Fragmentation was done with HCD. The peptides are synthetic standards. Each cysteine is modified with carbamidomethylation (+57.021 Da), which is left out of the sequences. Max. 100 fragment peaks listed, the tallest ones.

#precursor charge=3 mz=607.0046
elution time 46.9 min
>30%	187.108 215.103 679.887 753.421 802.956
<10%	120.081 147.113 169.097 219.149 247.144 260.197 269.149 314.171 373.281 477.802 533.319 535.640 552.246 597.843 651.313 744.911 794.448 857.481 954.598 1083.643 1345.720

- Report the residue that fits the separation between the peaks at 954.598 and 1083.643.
  The residue mass of glutamate (E) is 129.043, which matches the gap of 129.045.

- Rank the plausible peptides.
  #1 DVVFFQEPKNIELIK (prob. 0.99)

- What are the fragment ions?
  120.081 = immonium F; 147.113 = y1+; 187.108 = a2+; 215.103 = b2+; 219.149 = int(VF-CO); 247.144 = int(VF); 260.197 = y2+; 314.171 = b3+; 373.281 = y3+; 477.802 = y8++; 533.319 = y9-H2O++; 535.640 = y13+++; 552.246 = int(FFQE); 597.843 = y10-NH3++; 679.887 = y11++; 744.911 = y12-NH3++; 753.421 = y12++; 794.448 = y13-NH3++; 802.956 = y13++; 954.598 = y8+; 1083.643 = y9+